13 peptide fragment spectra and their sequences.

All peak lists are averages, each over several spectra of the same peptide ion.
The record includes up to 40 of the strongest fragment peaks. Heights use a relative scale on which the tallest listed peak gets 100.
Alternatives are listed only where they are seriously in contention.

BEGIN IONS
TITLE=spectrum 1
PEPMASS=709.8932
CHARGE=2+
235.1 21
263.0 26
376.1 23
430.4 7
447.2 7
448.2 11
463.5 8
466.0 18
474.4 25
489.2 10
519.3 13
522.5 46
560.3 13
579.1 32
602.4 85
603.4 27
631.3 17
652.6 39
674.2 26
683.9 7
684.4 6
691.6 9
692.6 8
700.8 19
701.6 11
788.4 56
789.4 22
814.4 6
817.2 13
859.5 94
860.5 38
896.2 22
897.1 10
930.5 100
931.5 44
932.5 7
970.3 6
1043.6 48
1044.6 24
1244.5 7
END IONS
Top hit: DFILAAADKWLR
Estimated confidence: 0.99
Mods: none | Elemental formula: C67H103N17O17 | Order not fixed by the main ion series: A7-D8, W10-L11
Interpreted peaks: 474.4 is y3+ +WLR | 602.4 is y4+ +K | 788.4 is y6+ +AD | 859.5 is y7+ +A | 430.4 is y7++ | 930.5 is y8+ +A | 466.0 is y8++ | 1043.6 is y9+ +L | 522.5 is y9++ | 579.1 is y10++ +I | 652.6 is y11++ +F | 263.0 is b2+ +DF | 376.1 is b3+ +I | 489.2 is b4+ +L | 560.3 is b5+ +A | 631.3 is b6+ +A | 1244.5 is b11+ | 684.4 is b7-H2O+ | 235.1 is a2+ | 700.8 is p-H2O++ | 603.4 is y4+ 13C | 789.4 is y6+ 13C | 860.5 is y7+ 13C | 931.5 is y8+ 13C | 1044.6 is y9+ 13C

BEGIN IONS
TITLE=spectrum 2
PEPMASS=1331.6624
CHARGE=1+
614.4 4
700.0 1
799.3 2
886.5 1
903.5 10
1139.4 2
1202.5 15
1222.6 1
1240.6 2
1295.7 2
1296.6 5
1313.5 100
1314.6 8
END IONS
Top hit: EGIEC[+57.0215]EVINLR
Estimated confidence: 0.90
Mods: carbamidomethylation on C5 | Elemental formula: C55H94N16O20S | Order not fixed by the main ion series: G2-E4, C5-E6, V7-R11
Interpreted peaks: 614.4 is y5+ | 903.5 is y7+ +C[+57.0215]E | 1202.5 is y10+ +GIE | 1313.5 is p-H2O+

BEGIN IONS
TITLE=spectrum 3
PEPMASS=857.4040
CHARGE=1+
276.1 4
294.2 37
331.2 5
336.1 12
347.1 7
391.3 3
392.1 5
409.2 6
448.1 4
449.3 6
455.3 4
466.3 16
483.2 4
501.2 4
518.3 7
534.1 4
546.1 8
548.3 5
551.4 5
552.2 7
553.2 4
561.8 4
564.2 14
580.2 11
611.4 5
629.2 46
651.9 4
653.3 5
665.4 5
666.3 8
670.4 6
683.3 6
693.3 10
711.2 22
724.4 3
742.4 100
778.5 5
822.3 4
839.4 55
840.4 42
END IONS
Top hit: DLYGDFK
Estimated confidence: 0.99
Mods: none | Elemental formula: C40H56N8O13 | Order not fixed by the main ion series: G4-D5
Interpreted peaks: 294.2 is y2+ +FK | 466.3 is y4+ +GD | 629.2 is y5+ +Y | 742.4 is y6+ +L | 564.2 is b5+ | 711.2 is b6+ +F | 693.3 is b6-H2O+ | 839.4 is p-H2O+

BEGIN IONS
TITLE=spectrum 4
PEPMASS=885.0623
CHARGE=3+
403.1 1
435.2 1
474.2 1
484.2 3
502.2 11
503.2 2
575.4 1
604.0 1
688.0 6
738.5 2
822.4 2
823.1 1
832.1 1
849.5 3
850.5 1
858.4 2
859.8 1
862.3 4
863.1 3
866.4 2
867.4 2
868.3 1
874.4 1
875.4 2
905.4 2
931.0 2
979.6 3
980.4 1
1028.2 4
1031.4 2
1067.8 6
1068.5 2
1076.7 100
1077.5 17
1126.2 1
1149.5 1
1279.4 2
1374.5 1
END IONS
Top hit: DATDVPPPPC[+57.0215]QTPAGPETEEEPYR
Estimated confidence: 0.90
Mods: carbamidomethylation on C10 | Elemental formula: C113H169N29O43S | Order not fixed by the main ion series: D1-V5, P8-T12, P13-R24
Interpreted peaks: 688.0 is y12++ | 979.6 is y17++ | 1028.2 is y18++ +P | 1076.7 is y19++ +P | 502.2 is b5+ | 905.4 is y7-H2O+ | 484.2 is b5-H2O+ | 862.3 is a9+ | 503.2 is b5+ 13C

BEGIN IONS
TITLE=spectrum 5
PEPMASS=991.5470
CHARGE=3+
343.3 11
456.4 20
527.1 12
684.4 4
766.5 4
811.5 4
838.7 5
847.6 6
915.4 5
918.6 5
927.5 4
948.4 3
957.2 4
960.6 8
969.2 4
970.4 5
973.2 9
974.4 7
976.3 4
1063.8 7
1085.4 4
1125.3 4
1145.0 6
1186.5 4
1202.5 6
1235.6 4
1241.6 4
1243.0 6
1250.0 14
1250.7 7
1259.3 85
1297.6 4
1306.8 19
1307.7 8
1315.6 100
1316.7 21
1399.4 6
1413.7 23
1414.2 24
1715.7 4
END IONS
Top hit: AVDQSVLLMKPETELSASLIYDLLPVK
Estimated confidence: 0.90
Mods: none | Elemental formula: C135H226N30O42S | Order not fixed by the main ion series: A1-L19, D22-L23, P25-V26
Interpreted peaks: 343.3 is y3+ +PVK | 456.4 is y4+ +L | 684.4 is y6+ +DL | 847.6 is y7+ +Y | 960.6 is y8+ +I | 1063.8 is b20++ | 1259.3 is b23++ +YDL | 1315.6 is b24++ +L | 1414.2 is b26++ +PV | 1306.8 is b24-H2O++

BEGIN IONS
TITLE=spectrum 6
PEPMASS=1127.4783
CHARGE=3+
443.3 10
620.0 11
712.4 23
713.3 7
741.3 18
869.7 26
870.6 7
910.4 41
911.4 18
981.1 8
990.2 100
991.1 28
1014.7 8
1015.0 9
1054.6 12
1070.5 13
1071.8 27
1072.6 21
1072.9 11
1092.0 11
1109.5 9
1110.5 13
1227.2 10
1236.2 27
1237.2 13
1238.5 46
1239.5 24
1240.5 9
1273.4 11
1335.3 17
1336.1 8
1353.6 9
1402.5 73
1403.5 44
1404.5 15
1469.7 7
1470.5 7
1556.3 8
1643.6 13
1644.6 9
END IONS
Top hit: ADGAGDEAAERTEEPGSPESADPAC[+57.0215]PTPGDGNPR
Estimated confidence: 0.90
Mods: carbamidomethylation on C25 | Elemental formula: C134H206N42O59S | Order not fixed by the main ion series: A1-E13, P15-S17, P18-A21, P23-A24, P26-T27, P28-D30, G31-R34
Interpreted peaks: 443.3 is y4+ | 712.4 is y7+ +PGD | 910.4 is y9+ +PT | 1070.5 is y10+ +C[+57.0215] | 1238.5 is y12+ +PA | 620.0 is y12++ | 1353.6 is y13+ +D | 990.2 is y20++ | 1054.6 is y21++ +E | 1273.4 is b13+ | 1402.5 is b14+ +E | 1643.6 is b17+ +PGS | 1014.7 is b21++ | 1071.8 is b22++ +D | 1236.2 is b25++ +PAC[+57.0215] | 1335.3 is b27++ +PT | 1469.7 is b30++ +PGD | 981.1 is y20-H2O++ | 1227.2 is b25-H2O++ | 713.3 is y7+ 13C | 911.4 is y9+ 13C | 1239.5 is y12+ 13C | 1403.5 is b14+ 13C | 1644.6 is b17+ 13C

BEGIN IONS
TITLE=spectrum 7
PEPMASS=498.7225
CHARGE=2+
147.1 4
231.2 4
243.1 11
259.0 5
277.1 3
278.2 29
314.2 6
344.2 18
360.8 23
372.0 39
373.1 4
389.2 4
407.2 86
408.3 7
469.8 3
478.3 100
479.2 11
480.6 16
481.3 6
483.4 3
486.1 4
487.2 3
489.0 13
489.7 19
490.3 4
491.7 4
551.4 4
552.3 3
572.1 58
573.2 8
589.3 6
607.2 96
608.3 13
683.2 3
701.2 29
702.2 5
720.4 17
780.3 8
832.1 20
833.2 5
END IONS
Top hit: EM[+15.9949]IEAEMK
Estimated confidence: 0.99
Mods: oxidation on M2 | Elemental formula: C40H69N9O16S2 | Order not fixed by the main ion series: E1-M2
Interpreted peaks: 147.1 is y1+ +K | 278.2 is y2+ +M | 407.2 is y3+ +E | 478.3 is y4+ +A | 607.2 is y5+ +E | 720.4 is y6+ +I | 360.8 is y6++ | 277.1 is b2+ +EM[+15.9949] | 389.2 is y3-H2O+ | 589.3 is y5-H2O+ | 259.0 is b2-H2O+ | 489.7 is p-H2O++ | 408.3 is y3+ 13C | 479.2 is y4+ 13C | 608.3 is y5+ 13C

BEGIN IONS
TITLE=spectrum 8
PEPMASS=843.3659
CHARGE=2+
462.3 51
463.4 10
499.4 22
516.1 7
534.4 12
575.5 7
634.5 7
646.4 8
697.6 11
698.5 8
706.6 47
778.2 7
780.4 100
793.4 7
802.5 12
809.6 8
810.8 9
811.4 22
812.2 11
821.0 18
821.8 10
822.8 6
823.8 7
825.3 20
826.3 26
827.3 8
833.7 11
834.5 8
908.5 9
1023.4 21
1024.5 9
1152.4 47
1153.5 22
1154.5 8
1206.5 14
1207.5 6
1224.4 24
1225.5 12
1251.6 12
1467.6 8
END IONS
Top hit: AM[+15.9949]DTVEDDM[+15.9949]AISVEK
Estimated confidence: 0.99
Mods: oxidation on M2 and oxidation on M9 | Elemental formula: C67H112N16O30S2 | Order not fixed by the main ion series: A1-M2, D3-T4, S12-K15
Interpreted peaks: 462.3 is y4+ | 575.5 is y5+ +I | 646.4 is y6+ +A | 793.4 is y7+ +M[+15.9949] | 908.5 is y8+ +D | 1023.4 is y9+ +D | 1152.4 is y10+ +E | 1251.6 is y11+ +V | 1467.6 is y13+ +DT | 534.4 is b5+ | 778.2 is b7+ +ED | 1224.4 is b11+ | 516.1 is b5-H2O+ | 1206.5 is b11-H2O+ | 463.4 is y4+ 13C | 1024.5 is y9+ 13C | 1153.5 is y10+ 13C | 1207.5 is b11-H2O+ 13C | 1225.5 is b11+ 13C

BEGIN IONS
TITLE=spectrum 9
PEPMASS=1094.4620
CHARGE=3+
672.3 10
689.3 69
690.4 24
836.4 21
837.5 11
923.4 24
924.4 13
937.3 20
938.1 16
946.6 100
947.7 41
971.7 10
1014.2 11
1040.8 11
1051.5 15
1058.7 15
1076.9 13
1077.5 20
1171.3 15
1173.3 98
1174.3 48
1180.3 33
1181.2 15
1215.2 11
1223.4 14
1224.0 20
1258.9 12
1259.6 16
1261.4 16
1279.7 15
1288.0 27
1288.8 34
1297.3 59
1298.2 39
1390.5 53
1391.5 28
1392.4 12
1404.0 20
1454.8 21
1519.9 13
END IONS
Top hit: DQMTC[+57.0215]EGDPAREPPTQQC[+57.0215]GSLSFPC[+57.0215]NNGK
Estimated confidence: 0.90
Mods: carbamidomethylation on C5, carbamidomethylation on C18 and carbamidomethylation on C25 | Elemental formula: C131H205N41O50S4 | Order not fixed by the main ion series: D1-Q2, M3-T4, C5-E6, G7-D8, P9-R11, P13-Q17, G19-L21, P24-K29
Interpreted peaks: 689.3 is y6+ | 836.4 is y7+ +F | 923.4 is y8+ +S | 946.6 is y17++ | 1173.3 is y21++ | 1258.9 is y23++ +GD | 1404.0 is y25++ +C[+57.0215]E | 1519.9 is y27++ +MT | 937.3 is b8+ | 1261.4 is b11+ +PAR | 1390.5 is b12+ +E | 971.7 is b17++ | 1051.5 is b18++ +C[+57.0215] | 1180.3 is b21++ +GSL | 1224.0 is b22++ +S | 1297.3 is b23++ +F | 672.3 is y6-NH3+ | 1288.0 is b23-H2O++ | 690.4 is y6+ 13C | 837.5 is y7+ 13C | 924.4 is y8+ 13C | 1391.5 is b12+ 13C

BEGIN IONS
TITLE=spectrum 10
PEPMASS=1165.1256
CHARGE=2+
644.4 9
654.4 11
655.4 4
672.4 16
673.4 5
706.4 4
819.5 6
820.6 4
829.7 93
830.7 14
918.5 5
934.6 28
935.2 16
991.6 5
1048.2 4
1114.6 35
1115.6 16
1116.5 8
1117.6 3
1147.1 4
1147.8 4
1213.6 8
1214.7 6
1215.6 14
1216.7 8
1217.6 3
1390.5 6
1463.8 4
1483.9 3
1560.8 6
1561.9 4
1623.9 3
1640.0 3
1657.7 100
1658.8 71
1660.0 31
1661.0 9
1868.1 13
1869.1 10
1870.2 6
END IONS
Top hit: FSGGLPLPPSYVPVVLSELSDR
Estimated confidence: 0.90
Mods: none | Elemental formula: C108H169N25O32 | Order not fixed by the main ion series: F1-S2, G3-L5, P6-L7, S10-Y11, P13-V14, S17-R22
Interpreted peaks: 706.4 is y6+ | 819.5 is y7+ +L | 918.5 is y8+ +V | 1114.6 is y10+ +PV | 1213.6 is y11+ +V | 1463.8 is y13+ +SY | 1560.8 is y14+ +P | 1657.7 is y15+ +P | 829.7 is y15++ | 1868.1 is y17+ +PL | 934.6 is y17++ | 1048.2 is y20++ +GGL | 672.4 is b7+ | 1215.6 is b12+ | 1623.9 is b16+ | 1640.0 is y15-H2O+ | 654.4 is b7-H2O+ | 644.4 is a7+ | 655.4 is b7-H2O+ 13C | 673.4 is b7+ 13C | 820.6 is y7+ 13C | 1115.6 is y10+ 13C | 1214.7 is y11+ 13C | 1216.7 is b12+ 13C | 1561.9 is y14+ 13C | 1658.8 is y15+ 13C | 1869.1 is y17+ 13C

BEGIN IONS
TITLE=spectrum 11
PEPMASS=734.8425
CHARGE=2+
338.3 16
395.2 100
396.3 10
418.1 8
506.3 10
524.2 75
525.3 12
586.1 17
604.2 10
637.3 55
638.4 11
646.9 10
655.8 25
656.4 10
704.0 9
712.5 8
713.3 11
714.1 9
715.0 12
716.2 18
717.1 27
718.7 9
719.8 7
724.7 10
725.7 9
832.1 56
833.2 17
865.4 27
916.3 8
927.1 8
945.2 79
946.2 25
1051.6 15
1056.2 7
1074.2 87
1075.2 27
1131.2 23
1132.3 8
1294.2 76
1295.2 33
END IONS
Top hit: FCSWLVEDNEVK
Estimated confidence: 0.90
Mods: none | Elemental formula: C66H97N15O21S | Order not fixed by the main ion series: F1-S3, V6-E7, D8-K12
Interpreted peaks: 604.2 is y5+ | 832.1 is y7+ +VE | 945.2 is y8+ +L | 338.3 is b3+ +FCS | 524.2 is b4+ +W | 637.3 is b5+ +L | 865.4 is b7+ +VE | 506.3 is b4-H2O+ | 525.3 is b4+ 13C | 638.4 is b5+ 13C | 833.2 is y7+ 13C | 946.2 is y8+ 13C

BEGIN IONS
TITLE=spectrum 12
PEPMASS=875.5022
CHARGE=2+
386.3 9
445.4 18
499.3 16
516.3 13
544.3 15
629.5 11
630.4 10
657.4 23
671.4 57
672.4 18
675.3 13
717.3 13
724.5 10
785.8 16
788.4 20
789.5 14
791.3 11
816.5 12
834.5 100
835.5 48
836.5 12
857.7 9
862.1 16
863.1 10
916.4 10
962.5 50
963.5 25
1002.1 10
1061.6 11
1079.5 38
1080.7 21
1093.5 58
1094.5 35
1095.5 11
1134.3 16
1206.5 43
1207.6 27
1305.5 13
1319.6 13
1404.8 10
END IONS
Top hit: FGLLLLMKYPEVQAK
Estimated confidence: 0.99
Mods: none | Elemental formula: C84H136N18O20S | Order not fixed by the main ion series: F1-L4, P10-E11, Q13-K15
Interpreted peaks: 445.4 is y4+ | 671.4 is y6+ +PE | 834.5 is y7+ +Y | 962.5 is y8+ +K | 1093.5 is y9+ +M | 1206.5 is y10+ +L | 1319.6 is y11+ +L | 544.3 is b5+ | 657.4 is b6+ +L | 788.4 is b7+ +M | 916.4 is b8+ +K | 1079.5 is b9+ +Y | 1305.5 is b11+ +PE | 1404.8 is b12+ +V | 1061.6 is b9-H2O+ | 516.3 is a5+ | 629.5 is a6+ | 672.4 is y6+ 13C | 835.5 is y7+ 13C | 963.5 is y8+ 13C | 1080.7 is b9+ 13C | 1094.5 is y9+ 13C | 1207.6 is y10+ 13C

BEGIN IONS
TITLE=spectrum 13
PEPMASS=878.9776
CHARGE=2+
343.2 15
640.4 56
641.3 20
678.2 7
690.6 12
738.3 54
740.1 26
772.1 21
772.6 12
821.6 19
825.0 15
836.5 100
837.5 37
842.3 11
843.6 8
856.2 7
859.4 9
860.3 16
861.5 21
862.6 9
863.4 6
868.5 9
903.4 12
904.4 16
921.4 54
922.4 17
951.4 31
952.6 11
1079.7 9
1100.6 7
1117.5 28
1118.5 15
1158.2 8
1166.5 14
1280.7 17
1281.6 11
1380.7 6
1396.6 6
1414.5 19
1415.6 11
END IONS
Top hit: DVYVNSKDPVPSLPVK
Estimated confidence: 0.99
Mods: none | Elemental formula: C80H129N19O25 | Order not fixed by the main ion series: P9-V10, P11-L13, P14-K16
Interpreted peaks: 343.2 is y3+ +PVK | 640.4 is y6+ +PSL | 836.5 is y8+ +PV | 951.4 is y9+ +D | 1079.7 is y10+ +K | 1166.5 is y11+ +S | 1280.7 is y12+ +N | 690.6 is y13++ +V | 772.1 is y14++ +Y | 821.6 is y15++ +V | 678.2 is b6+ | 921.4 is b8+ +KD | 1117.5 is b10+ +PV | 903.4 is b8-H2O+ | 904.4 is b8-NH3+ | 1100.6 is b10-NH3+ | 1396.6 is b13-H2O+ | 641.3 is y6+ 13C | 837.5 is y8+ 13C | 922.4 is b8+ 13C | 952.6 is y9+ 13C | 1118.5 is b10+ 13C | 1281.6 is y12+ 13C

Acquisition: Sample source (organism): Rattus norvegicus. Fragmentation: CID. Fragment m/z values are accurate only to about 0.5.